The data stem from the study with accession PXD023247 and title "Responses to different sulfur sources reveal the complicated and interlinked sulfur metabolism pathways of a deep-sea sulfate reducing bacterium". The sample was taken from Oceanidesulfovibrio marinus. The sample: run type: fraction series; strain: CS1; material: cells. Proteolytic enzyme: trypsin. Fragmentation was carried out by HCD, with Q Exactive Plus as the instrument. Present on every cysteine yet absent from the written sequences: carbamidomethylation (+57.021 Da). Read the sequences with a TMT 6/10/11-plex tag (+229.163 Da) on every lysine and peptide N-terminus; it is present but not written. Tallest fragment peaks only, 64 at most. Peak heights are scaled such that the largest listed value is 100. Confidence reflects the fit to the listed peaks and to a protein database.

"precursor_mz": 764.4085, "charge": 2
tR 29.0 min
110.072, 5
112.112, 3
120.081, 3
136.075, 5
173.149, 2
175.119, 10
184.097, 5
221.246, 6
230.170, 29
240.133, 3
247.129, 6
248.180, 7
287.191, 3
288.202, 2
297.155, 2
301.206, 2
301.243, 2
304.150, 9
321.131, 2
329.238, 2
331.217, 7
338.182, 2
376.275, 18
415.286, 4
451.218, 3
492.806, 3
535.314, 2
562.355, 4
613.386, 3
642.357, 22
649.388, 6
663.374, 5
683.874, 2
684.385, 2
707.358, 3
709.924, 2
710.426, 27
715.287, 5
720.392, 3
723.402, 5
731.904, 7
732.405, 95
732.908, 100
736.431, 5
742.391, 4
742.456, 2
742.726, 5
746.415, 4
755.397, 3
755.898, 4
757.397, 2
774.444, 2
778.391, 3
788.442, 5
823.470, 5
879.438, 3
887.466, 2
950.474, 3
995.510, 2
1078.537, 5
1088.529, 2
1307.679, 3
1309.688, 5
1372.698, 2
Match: no peptide assigned